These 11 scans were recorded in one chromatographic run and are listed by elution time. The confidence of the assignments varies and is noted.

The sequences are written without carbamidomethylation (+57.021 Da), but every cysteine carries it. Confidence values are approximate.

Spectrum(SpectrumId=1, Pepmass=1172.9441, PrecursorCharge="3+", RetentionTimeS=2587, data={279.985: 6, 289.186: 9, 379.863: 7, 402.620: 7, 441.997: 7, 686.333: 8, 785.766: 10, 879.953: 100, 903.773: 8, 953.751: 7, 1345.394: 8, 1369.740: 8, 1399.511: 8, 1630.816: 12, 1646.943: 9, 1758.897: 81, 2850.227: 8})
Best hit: no confident match

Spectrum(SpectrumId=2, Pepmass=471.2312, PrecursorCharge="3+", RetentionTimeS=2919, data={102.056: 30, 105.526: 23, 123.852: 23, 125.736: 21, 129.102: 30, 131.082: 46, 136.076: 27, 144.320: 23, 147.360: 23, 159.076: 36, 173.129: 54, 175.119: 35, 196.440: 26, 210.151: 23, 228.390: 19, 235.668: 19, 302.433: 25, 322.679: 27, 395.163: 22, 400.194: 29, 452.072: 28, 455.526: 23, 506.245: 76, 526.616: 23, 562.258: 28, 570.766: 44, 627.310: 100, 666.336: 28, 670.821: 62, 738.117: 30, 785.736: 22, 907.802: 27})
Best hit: ASLEGTLAETQNR plus a sodium ion in place of a proton (+21.982 Da), site not determined, probability 40%; another sequence or form, probability 60%
Fragment assignments: imm. E at 102.056 | a2 at 131.082 | b2 at 159.076 | y1 at 175.119 | y3-17 at 400.194 | y9(2+) at 506.245 | y10-17(2+) at 562.258 | y10(2+) at 570.766 | y11(2+) at 627.310 | y12(2+) at 670.821

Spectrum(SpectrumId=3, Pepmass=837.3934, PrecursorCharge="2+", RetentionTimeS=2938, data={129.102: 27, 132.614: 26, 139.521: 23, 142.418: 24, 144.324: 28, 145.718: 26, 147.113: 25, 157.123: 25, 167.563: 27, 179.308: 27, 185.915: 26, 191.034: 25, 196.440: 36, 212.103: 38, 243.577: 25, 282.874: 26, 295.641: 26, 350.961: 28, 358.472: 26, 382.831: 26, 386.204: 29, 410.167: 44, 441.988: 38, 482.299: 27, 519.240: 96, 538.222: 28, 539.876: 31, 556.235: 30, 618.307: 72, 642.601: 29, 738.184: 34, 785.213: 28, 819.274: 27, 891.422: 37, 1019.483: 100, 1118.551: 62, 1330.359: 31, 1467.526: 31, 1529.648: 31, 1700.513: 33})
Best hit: DPNTQVGACIVN[Deamidated]QEK, probability 85%; DPNTQVGACIVNQ[Deamidated]EK, probability 5%
Positional isomers that this scan does not fully resolve.
Matched intensity: 40%; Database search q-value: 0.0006
Fragment assignments (best match): y1-18 at 129.102 | y1 at 147.113 | y3-18 at 386.204 | b4-18 at 410.167 | y4 at 519.240 | b5-18 at 538.222 | b5 at 556.235 | y5 at 618.307 | y7 at 891.422 | y9 at 1019.483 | y10 at 1118.551

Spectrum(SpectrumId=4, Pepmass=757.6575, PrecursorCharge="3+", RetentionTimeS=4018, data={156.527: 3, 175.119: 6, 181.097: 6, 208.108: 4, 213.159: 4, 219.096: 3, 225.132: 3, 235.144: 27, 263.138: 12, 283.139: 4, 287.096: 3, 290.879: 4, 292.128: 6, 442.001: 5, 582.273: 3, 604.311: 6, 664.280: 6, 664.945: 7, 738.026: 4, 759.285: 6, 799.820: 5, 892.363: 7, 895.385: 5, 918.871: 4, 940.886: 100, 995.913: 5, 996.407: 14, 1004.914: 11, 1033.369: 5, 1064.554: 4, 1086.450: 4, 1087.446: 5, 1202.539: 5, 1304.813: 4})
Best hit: VYQPGQTLTVECNTCYCR and a sodium ion in place of a proton (+21.982 Da), position not fixed by the fragments, probability 40%; another sequence or form, probability 60%
Fragment assignments: y1 at 175.119 | a2 at 235.144 | b2 at 263.138 | internal QPG at 283.139 | internal YQ at 292.128 | y5 at 759.285 | y12(2+) at 799.820 | y14(2+) at 892.363 | y15(2+) at 940.886 | y16-18(2+) at 995.913 | y16-17(2+) at 996.407 | y16(2+) at 1004.914 | y7 at 1033.369 | y17(2+) at 1086.450

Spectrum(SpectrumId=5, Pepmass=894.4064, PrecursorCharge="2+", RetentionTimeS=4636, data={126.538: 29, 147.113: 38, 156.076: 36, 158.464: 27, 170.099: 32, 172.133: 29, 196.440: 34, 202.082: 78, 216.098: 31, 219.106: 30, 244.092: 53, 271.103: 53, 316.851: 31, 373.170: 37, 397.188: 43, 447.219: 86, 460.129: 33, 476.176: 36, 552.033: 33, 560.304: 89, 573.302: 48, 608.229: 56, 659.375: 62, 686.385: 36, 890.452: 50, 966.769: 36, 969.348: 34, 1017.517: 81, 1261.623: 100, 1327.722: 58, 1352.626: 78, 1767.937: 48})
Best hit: GSGSFGDYSEAAVIGNEK, probability 90%
Matched intensity: 50%; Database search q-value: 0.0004
Fragment assignments: y1 at 147.113 | b3 at 202.082 | internal NE-28 at 216.098 | internal NE at 244.092 | b4-18 at 271.103 | y3-17 at 373.170 | y4 at 447.219 | y5 at 560.304 | b7 at 608.229 | y6 at 659.375 | b10-18 at 969.348 | y10 at 1017.517 | y13 at 1352.626

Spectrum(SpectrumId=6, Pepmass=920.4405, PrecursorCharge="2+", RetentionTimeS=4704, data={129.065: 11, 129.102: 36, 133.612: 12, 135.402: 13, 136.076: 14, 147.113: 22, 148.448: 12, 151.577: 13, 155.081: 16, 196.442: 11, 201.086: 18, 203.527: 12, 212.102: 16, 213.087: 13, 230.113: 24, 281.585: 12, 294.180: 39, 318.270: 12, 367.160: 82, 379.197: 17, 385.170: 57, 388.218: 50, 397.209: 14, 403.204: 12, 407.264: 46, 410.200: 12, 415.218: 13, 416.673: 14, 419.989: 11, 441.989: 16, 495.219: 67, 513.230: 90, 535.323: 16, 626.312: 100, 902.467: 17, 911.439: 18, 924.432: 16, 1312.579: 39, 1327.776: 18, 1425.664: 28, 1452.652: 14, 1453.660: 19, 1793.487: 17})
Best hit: EALTLCEVEVTGQPSGK, carrying a sodium ion in place of a proton (+21.982 Da) at an undetermined site, probability 40%; another sequence or form, probability 60%
Fragment assignments: y1-18 at 129.102 | y1 at 147.113 | b2 at 201.086 | y4 at 388.218 | b4-18 at 397.209 | b4 at 415.218 | precursor-18(2+) at 911.439 | y12 at 1312.579 | y13 at 1425.664 | b13 at 1452.652 | b13 iso1 at 1453.660

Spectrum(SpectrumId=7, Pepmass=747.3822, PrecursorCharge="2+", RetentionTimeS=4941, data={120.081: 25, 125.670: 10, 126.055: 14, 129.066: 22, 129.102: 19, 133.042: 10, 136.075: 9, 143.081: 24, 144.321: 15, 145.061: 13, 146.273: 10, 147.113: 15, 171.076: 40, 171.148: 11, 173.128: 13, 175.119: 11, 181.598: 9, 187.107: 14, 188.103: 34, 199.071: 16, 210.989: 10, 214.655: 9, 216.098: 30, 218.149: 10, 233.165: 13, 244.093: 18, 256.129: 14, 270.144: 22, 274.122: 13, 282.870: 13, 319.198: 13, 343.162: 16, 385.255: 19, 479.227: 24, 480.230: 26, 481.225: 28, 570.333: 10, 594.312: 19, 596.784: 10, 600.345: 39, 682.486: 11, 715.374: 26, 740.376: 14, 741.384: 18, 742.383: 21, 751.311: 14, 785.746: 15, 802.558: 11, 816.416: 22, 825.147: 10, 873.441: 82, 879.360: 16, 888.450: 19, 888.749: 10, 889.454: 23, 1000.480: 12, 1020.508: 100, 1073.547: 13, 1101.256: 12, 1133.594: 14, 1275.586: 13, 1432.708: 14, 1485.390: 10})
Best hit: VSSSIFGTN[Deamidated]NTPLR, probability 95%
Matched intensity: 32%; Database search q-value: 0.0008
Fragment assignments: imm. F at 120.081 | y1 at 175.119 | b2 at 187.107 | b3-18 at 256.129 | b4-18 at 343.162 | y3 at 385.255 | y5 at 600.345 | y6 at 715.374 | y7 at 816.416 | y8 at 873.441 | y9 at 1020.508 | y10 at 1133.594

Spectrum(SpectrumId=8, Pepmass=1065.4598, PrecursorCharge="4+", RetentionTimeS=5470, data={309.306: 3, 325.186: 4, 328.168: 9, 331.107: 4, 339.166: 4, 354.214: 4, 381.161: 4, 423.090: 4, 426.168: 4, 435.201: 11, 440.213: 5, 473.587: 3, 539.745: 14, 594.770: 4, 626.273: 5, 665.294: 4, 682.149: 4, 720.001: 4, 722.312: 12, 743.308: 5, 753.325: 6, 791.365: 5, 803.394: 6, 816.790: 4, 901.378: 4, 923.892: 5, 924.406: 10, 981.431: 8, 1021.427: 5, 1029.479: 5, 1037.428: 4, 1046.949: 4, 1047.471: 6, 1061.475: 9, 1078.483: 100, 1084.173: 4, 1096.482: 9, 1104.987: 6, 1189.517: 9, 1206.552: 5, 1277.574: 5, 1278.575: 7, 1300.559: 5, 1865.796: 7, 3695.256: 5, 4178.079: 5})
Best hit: QGALSCSGGTKPSSPSCMAPM[Oxidation]VYFDCSTAQPGTTGTECQK via the M+1 peak, probability 35%; QGALSCSGGTKPSSPSCM[Oxidation]APMVYFDCSTAQPGTTGTECQK via the M+1 peak, probability 20%; another sequence or form, probability 45%
Positional isomers that this scan does not fully resolve.
Fragment assignments (best match): internal YFD at 426.168 | y3 at 435.201 | b5-17 at 440.213 | y10(2+) at 539.745 | y11-18(2+) at 594.770 | y5 at 665.294 | y6 at 722.312 | b8-18 at 743.308 | b10-18 at 901.378 | b19-18(2+) at 923.892 | y8 at 924.406 | y9 at 981.431 | b11-18 at 1029.479 | y10 at 1078.483 | y11-17 at 1189.517 | y11 at 1206.552 | y12 at 1277.574 | y12 iso1 at 1278.575

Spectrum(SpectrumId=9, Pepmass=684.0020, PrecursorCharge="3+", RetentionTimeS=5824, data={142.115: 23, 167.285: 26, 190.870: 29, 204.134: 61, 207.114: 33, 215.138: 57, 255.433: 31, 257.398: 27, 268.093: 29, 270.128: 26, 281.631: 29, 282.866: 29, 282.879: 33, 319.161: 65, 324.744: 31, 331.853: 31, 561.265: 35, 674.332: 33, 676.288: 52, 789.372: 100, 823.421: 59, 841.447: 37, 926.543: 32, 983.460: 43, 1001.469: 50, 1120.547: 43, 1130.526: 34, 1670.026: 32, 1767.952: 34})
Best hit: ELLVRDDCFILDNGAN[Deamidated]GK, probability 85%; another sequence or form, probability 15%
Matched intensity: 52%; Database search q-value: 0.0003
Fragment assignments: y2 at 204.134 | a2 at 215.138 | y3 at 319.161 | y6 at 561.265 | y7 at 676.288 | y8 at 789.372 | b7-18 at 823.421 | b7 at 841.447 | b8-18 at 983.460 | b8 at 1001.469 | b9-18 at 1130.526

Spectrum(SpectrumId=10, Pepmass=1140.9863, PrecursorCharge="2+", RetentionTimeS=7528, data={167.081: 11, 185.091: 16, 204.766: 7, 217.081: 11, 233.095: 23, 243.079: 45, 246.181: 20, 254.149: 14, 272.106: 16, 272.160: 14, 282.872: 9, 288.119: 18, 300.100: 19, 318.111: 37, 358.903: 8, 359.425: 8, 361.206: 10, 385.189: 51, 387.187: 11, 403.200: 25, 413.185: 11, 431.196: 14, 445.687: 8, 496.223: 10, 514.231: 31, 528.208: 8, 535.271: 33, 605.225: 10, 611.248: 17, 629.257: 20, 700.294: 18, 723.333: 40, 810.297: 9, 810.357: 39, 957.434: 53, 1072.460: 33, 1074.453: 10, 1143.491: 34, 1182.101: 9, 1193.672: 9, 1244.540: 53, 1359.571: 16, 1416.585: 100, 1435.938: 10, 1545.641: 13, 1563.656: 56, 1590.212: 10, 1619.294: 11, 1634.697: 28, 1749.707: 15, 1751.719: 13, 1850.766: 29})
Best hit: EMGITDAFGDTADFSGMSSDVK, probability 75%; another sequence or form, probability 25%
Fragment assignments: internal TD at 217.081 | a2 at 233.095 | b2-18 at 243.079 | y2 at 246.181 | internal GIT-18 at 254.149 | internal GIT at 272.160 | internal TDA at 288.119 | b3-18 at 300.100 | b3 at 318.111 | y3 at 361.206 | internal GITD at 387.187 | a4 at 403.200 | b4-18 at 413.185 | b4 at 431.196 | b5-18 at 514.231 | y5 at 535.271 | b6-18 at 629.257 | b7-18 at 700.294 | y7 at 723.333 | y8 at 810.357 | y9 at 957.434 | y10 at 1072.460 | y11 at 1143.491 | y12 at 1244.540 | y13 at 1359.571 | y14 at 1416.585 | y15-18 at 1545.641 | y15 at 1563.656 | y16 at 1634.697 | y17 at 1749.707 | y18 at 1850.766

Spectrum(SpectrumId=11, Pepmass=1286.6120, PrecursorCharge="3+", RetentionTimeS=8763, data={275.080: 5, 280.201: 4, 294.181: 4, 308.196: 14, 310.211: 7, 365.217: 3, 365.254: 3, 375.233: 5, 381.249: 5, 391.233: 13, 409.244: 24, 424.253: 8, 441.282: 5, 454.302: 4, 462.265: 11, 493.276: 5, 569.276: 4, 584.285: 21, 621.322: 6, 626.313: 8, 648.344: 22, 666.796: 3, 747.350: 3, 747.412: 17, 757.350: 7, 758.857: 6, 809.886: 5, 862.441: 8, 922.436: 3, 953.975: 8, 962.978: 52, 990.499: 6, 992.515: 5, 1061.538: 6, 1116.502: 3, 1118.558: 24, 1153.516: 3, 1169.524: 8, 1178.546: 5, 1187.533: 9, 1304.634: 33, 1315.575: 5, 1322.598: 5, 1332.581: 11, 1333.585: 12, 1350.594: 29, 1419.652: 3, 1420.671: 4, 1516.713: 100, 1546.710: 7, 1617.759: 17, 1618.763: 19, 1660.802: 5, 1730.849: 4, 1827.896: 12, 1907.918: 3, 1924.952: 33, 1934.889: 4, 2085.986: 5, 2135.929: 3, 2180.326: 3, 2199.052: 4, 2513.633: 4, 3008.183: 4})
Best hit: SN[Deamidated]GLGPVMSGNTAYPVINCPPLTPDWGAQDVWSSLR, probability 90%
Matched intensity: 83%; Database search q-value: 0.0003
Fragment assignments: internal NC at 275.080 | internal PPL at 308.196 | internal PVI at 310.211 | y3 at 375.233 | internal PPLT at 409.244 | internal PVIN at 424.253 | y4 at 462.265 | internal PVINC at 584.285 | internal PPLTPD at 621.322 | b7 at 626.313 | y5 at 648.344 | y6 at 747.412 | b8 at 757.350 | y13(2+) at 758.857 | y7 at 862.441 | y17-18(2+) at 953.975 | y17(2+) at 962.978 | y8 at 990.499 | y9 at 1061.538 | b12 at 1116.502 | y10 at 1118.558 | b13-18 at 1169.524 | b13 at 1187.533 | y11 at 1304.634 | a14 at 1322.598 | b14-18 at 1332.581 | b14-18 iso1 at 1333.585 | b14 at 1350.594 | y12 at 1419.652 | y13 at 1516.713 | b16 at 1546.710 | y14 at 1617.759 | y14 iso1 at 1618.763 | y15 at 1730.849 | y16 at 1827.896 | y17-17 at 1907.918 | y17 at 1924.952

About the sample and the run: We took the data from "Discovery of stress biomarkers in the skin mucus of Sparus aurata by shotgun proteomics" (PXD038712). Species sampled: Sparus aurata. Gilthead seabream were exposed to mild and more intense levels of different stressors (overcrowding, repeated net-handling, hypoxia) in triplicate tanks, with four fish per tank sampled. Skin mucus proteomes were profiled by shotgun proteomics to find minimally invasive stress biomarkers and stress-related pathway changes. Conditions of this sample: material: skin mucus; treatment: hypoxia. Protease for the digest: trypsin. Acquired on Q Exactive.